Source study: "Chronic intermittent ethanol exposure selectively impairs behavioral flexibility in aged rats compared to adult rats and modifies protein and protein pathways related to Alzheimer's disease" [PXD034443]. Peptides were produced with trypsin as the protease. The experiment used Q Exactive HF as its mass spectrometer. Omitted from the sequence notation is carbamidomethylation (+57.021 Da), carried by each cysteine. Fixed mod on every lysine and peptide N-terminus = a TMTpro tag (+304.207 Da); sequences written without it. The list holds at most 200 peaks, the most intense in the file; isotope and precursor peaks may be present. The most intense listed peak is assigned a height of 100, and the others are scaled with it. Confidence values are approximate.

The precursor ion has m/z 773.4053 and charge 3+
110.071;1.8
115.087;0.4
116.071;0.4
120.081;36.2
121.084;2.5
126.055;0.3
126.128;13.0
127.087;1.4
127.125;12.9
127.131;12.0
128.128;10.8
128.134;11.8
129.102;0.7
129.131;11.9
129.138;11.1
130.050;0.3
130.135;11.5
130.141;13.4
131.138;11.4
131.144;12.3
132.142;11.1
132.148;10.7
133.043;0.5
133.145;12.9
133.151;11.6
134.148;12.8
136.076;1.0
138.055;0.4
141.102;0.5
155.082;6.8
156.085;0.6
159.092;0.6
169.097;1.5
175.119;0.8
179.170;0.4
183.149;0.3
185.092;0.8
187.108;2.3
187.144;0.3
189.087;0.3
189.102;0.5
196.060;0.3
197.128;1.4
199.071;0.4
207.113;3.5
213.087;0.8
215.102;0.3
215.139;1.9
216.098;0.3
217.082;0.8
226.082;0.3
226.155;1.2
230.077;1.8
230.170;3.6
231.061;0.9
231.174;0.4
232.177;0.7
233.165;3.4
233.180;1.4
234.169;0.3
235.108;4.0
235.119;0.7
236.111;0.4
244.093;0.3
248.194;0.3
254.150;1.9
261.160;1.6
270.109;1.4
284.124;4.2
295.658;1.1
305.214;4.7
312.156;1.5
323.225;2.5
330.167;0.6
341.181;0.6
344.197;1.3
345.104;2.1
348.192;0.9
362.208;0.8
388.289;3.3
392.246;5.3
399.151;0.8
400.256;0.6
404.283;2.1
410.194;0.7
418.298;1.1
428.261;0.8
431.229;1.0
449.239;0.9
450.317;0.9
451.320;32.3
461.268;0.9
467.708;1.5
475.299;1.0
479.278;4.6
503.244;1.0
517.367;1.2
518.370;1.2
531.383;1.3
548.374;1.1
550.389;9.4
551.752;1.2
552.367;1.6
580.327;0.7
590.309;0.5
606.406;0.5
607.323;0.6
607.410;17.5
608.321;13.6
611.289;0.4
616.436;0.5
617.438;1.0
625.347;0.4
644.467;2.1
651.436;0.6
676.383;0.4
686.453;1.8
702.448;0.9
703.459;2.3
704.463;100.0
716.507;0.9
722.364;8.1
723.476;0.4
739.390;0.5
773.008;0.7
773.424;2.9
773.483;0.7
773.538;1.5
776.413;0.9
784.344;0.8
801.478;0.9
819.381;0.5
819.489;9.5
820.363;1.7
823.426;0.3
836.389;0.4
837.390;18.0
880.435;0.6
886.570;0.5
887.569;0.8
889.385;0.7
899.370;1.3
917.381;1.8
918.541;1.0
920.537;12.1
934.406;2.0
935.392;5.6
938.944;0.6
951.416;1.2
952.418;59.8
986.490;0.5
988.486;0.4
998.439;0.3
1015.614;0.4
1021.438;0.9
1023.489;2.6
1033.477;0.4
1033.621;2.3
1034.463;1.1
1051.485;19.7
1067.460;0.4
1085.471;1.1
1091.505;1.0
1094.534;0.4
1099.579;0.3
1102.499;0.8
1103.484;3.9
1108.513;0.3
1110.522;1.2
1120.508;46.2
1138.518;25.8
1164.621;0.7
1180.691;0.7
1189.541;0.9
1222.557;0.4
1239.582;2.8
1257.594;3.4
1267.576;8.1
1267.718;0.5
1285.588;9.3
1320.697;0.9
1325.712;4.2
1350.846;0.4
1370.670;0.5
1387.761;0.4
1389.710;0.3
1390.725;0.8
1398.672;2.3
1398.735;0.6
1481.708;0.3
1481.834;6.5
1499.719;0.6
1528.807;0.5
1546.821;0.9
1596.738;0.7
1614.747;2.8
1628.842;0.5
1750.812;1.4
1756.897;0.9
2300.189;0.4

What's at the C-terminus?
Lysine (K).

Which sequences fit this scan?
SSENDDVSFITDPGVK 0.99

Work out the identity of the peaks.
y4 = 704.463; b6 = 952.418; b8-18 = 1120.508; immonium F = 120.081; y1 = 451.320; b8 = 1138.518; b7 = 1051.485; b5 = 837.390; y3 = 607.410; b3 = 608.321; reporter ion = 130.141; reporter ion = 126.128; reporter ion = 127.125; reporter ion = 133.145; reporter ion = 134.148; reporter ion = 131.144; y6 = 920.537; reporter ion = 127.131; reporter ion = 129.131; reporter ion = 128.134; reporter ion = 133.151; reporter ion = 130.135; reporter ion = 131.138; reporter ion = 129.138; reporter ion = 132.142; reporter ion = 128.128; reporter ion = 132.148; y5 = 819.489; y2 = 550.389; b9 = 1285.588; b4 = 722.364; b9-18 = 1267.576; internal PG = 155.082; b6-17 = 935.392; b1 = 392.246; cleaved tag = 305.214; b2 = 479.278; internal SF = 235.108; internal SF-28 = 207.113; a9 = 1257.594; internal FI-28 = 233.165; b12 = 1614.747; a7 = 1023.489; immonium F iso1 = 121.084; y7 = 1033.621; b10 = 1398.672; internal VS = 187.108; internal NDD = 345.104; b6-18 = 934.406; internal IT = 215.139; internal PGV = 254.150; internal ND = 230.077; y4-18 = 686.453; b5-17 = 820.363; internal FI = 261.160; internal VS-18 = 169.097; internal ITD-18 = 312.156; b14-18 = 1750.812; internal PG-28 = 127.087; internal IT-18 = 197.128; internal DPG = 270.109; internal FIT-18 = 344.197; a8 = 1110.522; b7-17 = 1034.463; internal DD = 231.061; y5-18 = 801.478; b2-18 = 461.268; internal SFIT = 449.239; internal SFI = 348.192; internal DP-28 = 185.092; internal FIT = 362.208; internal SE = 217.082; internal DP = 213.087; y8 = 1180.691; a3 = 580.327; b12-18 = 1596.738; internal ITD = 330.167; b11 = 1499.719; internal PG iso1 = 156.085; b3-18 = 590.309; y9 = 1267.718; a10 = 1370.670; b5-18 = 819.381; internal SE-18 = 199.071; b7-18 = 1033.477; y7-18 = 1015.614; internal SF iso1 = 236.111; internal EN-28 = 216.098; internal IT-28 = 187.144; b11-18 = 1481.708; internal EN-18 = 226.082; internal SE-28 = 189.087; internal FI-28 iso1 = 234.169; internal DV = 215.102; internal EN = 244.093

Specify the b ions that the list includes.
b1, b2, b3, b4, b5, b6, b7, b8, b9, b10, b11 and b12.

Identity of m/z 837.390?
The peak at m/z 837.390 is b5: the first 5 residues (SSEND), charge 1+.

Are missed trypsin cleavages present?
None present.